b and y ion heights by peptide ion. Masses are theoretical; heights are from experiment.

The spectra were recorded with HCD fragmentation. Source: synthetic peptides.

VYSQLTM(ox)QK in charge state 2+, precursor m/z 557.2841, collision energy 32
<pre>
147.113  0.080 y1
263.139  0.480 b2
275.171  0.100 y2
350.171  0.080 b3
382.702  0.020 y6 2+
422.207  0.200 y3
426.218  0.030 y7 2+
478.230  0.030 b4
507.750  0.090 y8 2+
523.254  0.460 y4
591.314  0.020 b5
636.339  0.600 y5
764.397  0.160 y6
851.429  1.000 y7
1014.492  0.200 y8
</pre>

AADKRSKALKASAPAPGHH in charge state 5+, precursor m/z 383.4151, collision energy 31
<pre>
143.081  0.150 b2
156.077  1.000 y1
224.109  0.640 y4 2+
258.108  0.070 b3
293.136  0.200 y2
308.154  0.040 y6 2+
350.157  0.350 y3
357.221  0.040 b10 3+
379.219  0.060 b7 2+
380.900  0.130 b11 3+
409.910  0.140 b12 3+
414.738  0.040 b8 2+
433.589  0.710 b13 3+
447.210  0.990 y4
465.940  0.080 b14 3+
471.280  0.120 b9 2+
489.619  0.040 b15 3+
518.247  0.060 y5
535.327  0.240 b10 2+
542.305  0.020 b5
570.846  0.410 b11 2+
614.362  0.180 b12 2+
649.881  0.130 b13 2+
757.432  0.020 b7
828.469  0.020 b8
941.553  0.030 b9
</pre>

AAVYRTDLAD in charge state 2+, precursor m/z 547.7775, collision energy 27
<pre>
134.045  0.410 y1
143.081  0.340 b2
205.082  0.600 y2
242.150  0.190 b3
318.166  0.050 y3
389.198  0.120 b7 2+
445.740  0.250 b8 2+
476.740  0.130 y8 2+
481.259  0.090 b9 2+
512.259  0.020 y9 2+
534.241  0.020 y5
561.314  0.090 b5
662.362  0.030 b6
690.342  0.140 y6
777.389  0.430 b7
853.405  0.650 y7
890.473  1.000 b8
952.473  0.460 y8
961.510  0.280 b9
1023.511  0.050 y9
</pre>

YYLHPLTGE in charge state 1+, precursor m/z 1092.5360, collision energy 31
<pre>
148.060  0.050 y1
306.130  0.270 y3
327.134  0.440 b2
440.218  0.110 b3
516.266  0.950 y5
577.277  1.000 b4
653.325  0.280 y6
674.330  0.180 b5
766.409  0.110 y7
787.414  0.170 b6
888.461  0.120 b7
</pre>

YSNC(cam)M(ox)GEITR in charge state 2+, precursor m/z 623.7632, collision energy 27
<pre>
175.119  0.170 y1
251.103  0.280 b2
276.167  0.510 y2
361.679  0.020 y6 2+
365.146  0.090 b3
389.251  0.340 y3
441.694  0.390 y7 2+
498.716  1.000 y8 2+
518.293  0.080 y4
525.176  0.100 b4
542.232  0.490 y9 2+
575.315  0.780 y5
672.212  0.070 b5
722.350  0.590 y6
858.276  0.060 b7
882.381  0.620 y7
971.360  0.030 b8
996.424  0.550 y8
1083.456  0.410 y9
</pre>

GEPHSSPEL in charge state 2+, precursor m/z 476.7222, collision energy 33
<pre>
132.102  1.000 y1
187.071  0.270 b2
261.145  0.030 y2
284.124  0.090 b3
298.127  0.020 b6 2+
346.654  0.120 b7 2+
358.197  0.170 y3
411.175  0.020 b8 2+
421.183  0.220 b4
445.229  0.020 y4
508.215  0.190 b5
595.247  0.420 b6
669.320  0.030 y6
692.300  0.070 b7
766.373  0.180 y7
821.342  0.420 b8
</pre>

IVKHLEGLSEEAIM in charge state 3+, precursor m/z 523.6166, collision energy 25
<pre>
150.058  0.560 y1
213.160  0.040 b2
263.142  0.140 y2
553.814  0.060 b10 2+
618.335  0.310 b11 2+
653.854  1.000 b12 2+
710.396  0.210 b13 2+
720.440  0.020 b6
890.546  0.020 b8
1306.700  0.040 b12
</pre>

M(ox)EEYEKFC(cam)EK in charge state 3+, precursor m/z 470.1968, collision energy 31
<pre>
147.113  0.420 y1
276.155  0.200 y2
277.085  0.100 b2
292.131  0.120 y4 2+
356.178  0.200 y5 2+
406.128  0.120 b3
420.700  0.070 y6 2+
436.186  0.610 y3
502.231  0.320 y7 2+
566.753  0.140 y8 2+
569.191  0.020 b4
583.254  1.000 y4
631.274  0.120 y9 2+
711.349  0.360 y5
840.392  0.170 y6
1003.455  0.050 y7
</pre>

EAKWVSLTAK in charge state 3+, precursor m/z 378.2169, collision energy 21
<pre>
147.113  0.130 y1
160.102  0.020 y3 2+
216.644  0.050 y4 2+
218.150  0.140 y2
260.160  0.100 y5 2+
309.695  0.010 y6 2+
319.198  0.650 y3
329.182  0.030 b3
432.282  0.440 y4
466.782  0.040 y8 2+
502.300  0.070 y9 2+
515.261  0.030 b4
519.314  1.000 y5
614.330  0.030 b5
618.382  0.040 y6
701.362  0.020 b6
804.461  0.020 y7
</pre>

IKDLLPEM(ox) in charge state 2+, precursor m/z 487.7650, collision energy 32
<pre>
166.053  0.770 y1
242.186  0.070 b2
295.096  0.130 y2
357.213  0.160 b3
392.149  1.000 y3
470.297  0.350 b4
505.233  0.080 y4
583.381  0.160 b5
809.477  0.050 b7
861.439  0.050 y7
</pre>